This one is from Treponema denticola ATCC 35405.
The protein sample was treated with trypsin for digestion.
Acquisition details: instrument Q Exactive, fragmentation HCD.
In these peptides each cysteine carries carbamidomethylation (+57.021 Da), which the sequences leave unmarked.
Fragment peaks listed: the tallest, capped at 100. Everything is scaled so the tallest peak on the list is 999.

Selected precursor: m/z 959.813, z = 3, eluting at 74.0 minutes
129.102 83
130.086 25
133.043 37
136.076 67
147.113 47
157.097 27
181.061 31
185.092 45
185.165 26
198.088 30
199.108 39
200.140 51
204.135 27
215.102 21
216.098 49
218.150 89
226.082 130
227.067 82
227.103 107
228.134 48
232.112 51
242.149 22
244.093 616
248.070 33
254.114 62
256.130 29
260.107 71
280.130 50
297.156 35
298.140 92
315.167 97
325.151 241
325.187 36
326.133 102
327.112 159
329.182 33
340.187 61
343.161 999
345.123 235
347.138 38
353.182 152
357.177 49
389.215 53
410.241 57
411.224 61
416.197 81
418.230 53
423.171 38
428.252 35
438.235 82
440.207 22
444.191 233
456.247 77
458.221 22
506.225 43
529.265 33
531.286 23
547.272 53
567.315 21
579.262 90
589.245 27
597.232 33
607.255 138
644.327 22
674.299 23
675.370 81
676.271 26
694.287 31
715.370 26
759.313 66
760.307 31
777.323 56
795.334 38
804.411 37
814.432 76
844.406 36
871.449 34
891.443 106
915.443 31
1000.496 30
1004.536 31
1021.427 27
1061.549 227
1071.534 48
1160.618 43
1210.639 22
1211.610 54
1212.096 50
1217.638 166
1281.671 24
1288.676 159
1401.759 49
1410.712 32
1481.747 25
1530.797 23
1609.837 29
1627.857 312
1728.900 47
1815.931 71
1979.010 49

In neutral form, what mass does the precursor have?
The neutral mass is 2876.417 Da, from (m/z − 1.00728) × 3.

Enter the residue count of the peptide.
Number of residues: 27.

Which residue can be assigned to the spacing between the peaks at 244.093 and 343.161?
The step is 99.068; valine (V) has residue mass 99.068 and matches it.

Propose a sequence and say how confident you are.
{"QDVIPSCVYSTPEIAGVGLSEKEAEAK": 0.99}

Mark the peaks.
147.11 y1 +K, 218.15 y2 +A, 418.23 y4 +AE, 547.27 y5 +E, 675.37 y6 +K, 804.41 y7 +E, 891.44 y8 +S, 1004.54 y9 +L, 1061.55 y10 +G, 1160.62 y11 +V, 1217.64 y12 +G, 1288.68 y13 +A, 1401.76 y14 +I, 1530.80 y15 +E, 1627.86 y16 +P, 814.43 y16^2, 1728.90 y17 +T, 1815.93 y18 +S, 1979.01 y19 +Y, 244.09 b2 +QD, 343.16 b3 +V, 456.25 b4 +I, 129.10 y1-H2O, 130.09 y1-NH3, 200.14 y2-H2O, 329.18 y3-H2O, 529.27 y5-H2O, 1609.84 y16-H2O, 226.08 b2-H2O, 227.07 b2-NH3, 325.15 b3-H2O, 326.13 b3-NH3, 438.24 b4-H2O, 216.10 a2, 315.17 a3, 428.25 a4, 157.10 int. GV, 185.09 int. PS, 199.11 int. TP, 215.10 int. DV, 227.10 int. PE, 228.13 int. AGV, 232.11 int. CV-CO, 242.15 int. IAG, 248.07 int. SC, 260.11 int. CV, 327.11 int. PSC-H2O, 340.19 int. PEI, 345.12 int. PSC, 347.14 int. SCV, 411.22 int. PEIA, 423.17 int. CVY, 444.19 int. PSCV, 567.32 int. PEIAGV, 607.26 int. PSCVY, 694.29 int. PSCVYS, 133.04 imm C(cam), 136.08 imm Y

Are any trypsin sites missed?
Yes; the enzyme missed 1, after K22.

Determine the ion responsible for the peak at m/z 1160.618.
Peak m/z 1160.618 -> y11: the last 11 residues (VGLSEKEAEAK), charge 1+.

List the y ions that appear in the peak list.
y1, y2, y4, y5, y6, y7, y8, y9, y10, y11, y12, y13, y14, y15, y16, y17, y18 and y19.

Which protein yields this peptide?
Dihydrolipoyl dehydrogenase (lpdA, Q73M80), residues 328 to 354.